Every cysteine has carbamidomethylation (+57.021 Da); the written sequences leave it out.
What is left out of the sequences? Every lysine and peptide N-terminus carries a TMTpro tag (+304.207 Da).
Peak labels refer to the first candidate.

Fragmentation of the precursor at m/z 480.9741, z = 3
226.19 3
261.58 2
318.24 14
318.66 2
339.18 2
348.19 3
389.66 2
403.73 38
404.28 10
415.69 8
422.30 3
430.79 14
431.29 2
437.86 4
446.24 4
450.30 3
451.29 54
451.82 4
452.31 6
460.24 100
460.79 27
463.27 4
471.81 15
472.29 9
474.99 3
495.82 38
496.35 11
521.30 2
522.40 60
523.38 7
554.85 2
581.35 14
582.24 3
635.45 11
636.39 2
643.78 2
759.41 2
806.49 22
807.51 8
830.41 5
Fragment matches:
226.19: y1++
318.24: y3++
403.73: b4++
430.79: y5++
451.29: y1
460.24: b5++
495.82: b6++
522.40: y2
523.38: y2 iso1
581.35: b2
582.24: b2 iso1
635.45: y3
636.39: y3 iso1
806.49: b4
807.51: b4 iso1
Candidate sequences:
1) IYPQLAK (prob. 99%)
Modifications: only the fixed ones
Formula: C56[13C]14H115N11[15N]4O16
Calculated mass: 1439.8997 Da
Precursor error: +0.5 ppm
Intensity explained: 74%
Cleavages seen: 4 of 6
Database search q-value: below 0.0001
Measured neutral mass: 1439.900 Da
Stretches of unproven order: I1-Y2, P3-Q4

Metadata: This sample is of Streptomyces formicae origin. Experimental condition: material: whole-cell biomass; medium: SFM agar; time: 5 days growth. Protein cleavage by trypsin. These are CID spectra acquired on Orbitrap Eclipse. Fragment tolerance: 0.5 m/z.